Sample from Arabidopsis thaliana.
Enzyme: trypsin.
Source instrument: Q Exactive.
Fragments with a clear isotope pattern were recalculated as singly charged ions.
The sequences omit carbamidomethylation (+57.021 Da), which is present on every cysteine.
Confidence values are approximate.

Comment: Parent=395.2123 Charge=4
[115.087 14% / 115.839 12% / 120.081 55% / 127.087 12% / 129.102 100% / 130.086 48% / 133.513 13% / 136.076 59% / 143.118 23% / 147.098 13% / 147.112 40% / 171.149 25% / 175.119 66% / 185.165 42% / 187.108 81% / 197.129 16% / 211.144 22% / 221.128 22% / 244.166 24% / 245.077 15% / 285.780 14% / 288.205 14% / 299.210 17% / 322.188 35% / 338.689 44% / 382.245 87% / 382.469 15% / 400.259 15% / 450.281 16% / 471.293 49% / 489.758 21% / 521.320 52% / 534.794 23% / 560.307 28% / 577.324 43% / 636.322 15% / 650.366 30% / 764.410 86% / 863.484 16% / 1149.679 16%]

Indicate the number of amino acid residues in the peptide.
Residues: 14.

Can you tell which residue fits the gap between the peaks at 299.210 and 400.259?
The difference is 101.049, which corresponds to threonine (T), residue mass 101.048.

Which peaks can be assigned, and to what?
129.10 y1-H2O | 382.25 b4-H2O | 764.41 y6 | 120.08 imm(F) | 521.32 y4 | 471.29 b5 | 130.09 y1-NH3 | 147.11 y1 | 650.37 y5 | 489.76 y8++ | 299.21 b3 | 863.48 y7 | 450.28 y3 | 400.26 b4

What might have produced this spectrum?
KGLTAEDVNEAFRK
P(correct): 99%

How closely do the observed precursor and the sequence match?
We calculate m/z 395.2125, so the error is -0.5 ppm.

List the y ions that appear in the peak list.
y1, y3, y4, y5, y6, y7 and y8.

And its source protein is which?
Glyceraldehyde-3-phosphate dehydrogenase GAPB, chloroplastic (GAPB, P25857), residues 334 to 347 (shared; other genes: 2).